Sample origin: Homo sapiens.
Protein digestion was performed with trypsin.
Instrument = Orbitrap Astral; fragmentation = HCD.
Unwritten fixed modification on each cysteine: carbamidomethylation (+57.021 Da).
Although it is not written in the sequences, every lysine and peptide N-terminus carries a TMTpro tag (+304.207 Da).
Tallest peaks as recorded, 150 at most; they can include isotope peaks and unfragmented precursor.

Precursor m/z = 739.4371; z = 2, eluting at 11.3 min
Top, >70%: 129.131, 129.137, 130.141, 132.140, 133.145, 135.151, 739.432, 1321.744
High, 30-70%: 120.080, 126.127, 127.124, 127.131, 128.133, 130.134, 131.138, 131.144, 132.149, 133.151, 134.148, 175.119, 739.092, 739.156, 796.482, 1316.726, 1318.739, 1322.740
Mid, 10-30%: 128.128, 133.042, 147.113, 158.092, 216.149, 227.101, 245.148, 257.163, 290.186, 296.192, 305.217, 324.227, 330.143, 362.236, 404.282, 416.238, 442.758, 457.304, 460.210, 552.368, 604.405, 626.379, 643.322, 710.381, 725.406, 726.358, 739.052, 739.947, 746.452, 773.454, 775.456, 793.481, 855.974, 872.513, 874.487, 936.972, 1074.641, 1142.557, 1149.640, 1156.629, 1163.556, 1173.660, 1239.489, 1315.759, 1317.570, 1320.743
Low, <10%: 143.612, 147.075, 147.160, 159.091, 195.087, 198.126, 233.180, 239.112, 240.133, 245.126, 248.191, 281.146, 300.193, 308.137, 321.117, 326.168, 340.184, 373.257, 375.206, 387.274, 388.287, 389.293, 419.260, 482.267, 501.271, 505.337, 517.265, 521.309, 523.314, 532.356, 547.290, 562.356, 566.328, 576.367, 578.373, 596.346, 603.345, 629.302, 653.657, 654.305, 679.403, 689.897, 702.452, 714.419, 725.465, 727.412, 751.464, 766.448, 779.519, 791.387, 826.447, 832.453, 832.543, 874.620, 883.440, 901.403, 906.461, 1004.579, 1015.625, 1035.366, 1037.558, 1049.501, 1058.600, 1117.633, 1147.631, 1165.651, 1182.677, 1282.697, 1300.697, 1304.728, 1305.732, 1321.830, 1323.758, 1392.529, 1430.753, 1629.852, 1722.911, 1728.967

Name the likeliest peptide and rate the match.
VTVFPIGIGDR
Confidence: 98%

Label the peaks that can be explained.
133.145 reporter | 130.141 reporter | 132.140 reporter | 129.131 reporter | 129.137 reporter | 739.432 precursor(2+) | 135.151 reporter | 127.124 reporter | 131.138 reporter | 175.119 y1 | 126.127 reporter | 133.151 reporter | 134.148 reporter | 132.149 reporter | 130.134 reporter | 128.133 reporter | 131.144 reporter | 120.080 imm F | 127.131 reporter | 128.128 reporter | 874.487 y8 | 710.381 y7-17 | 404.282 b1 | 604.405 b3 | 330.143 y3-17 | 158.092 y1-17 | 751.464 b4 | 517.265 y5 | 505.337 b2 | 727.412 y7

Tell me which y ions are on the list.
y1, y5, y7 and y8.

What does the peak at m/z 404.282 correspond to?
The peak at m/z 404.282 comes from b1, that is, the first residue (V), charge 1+.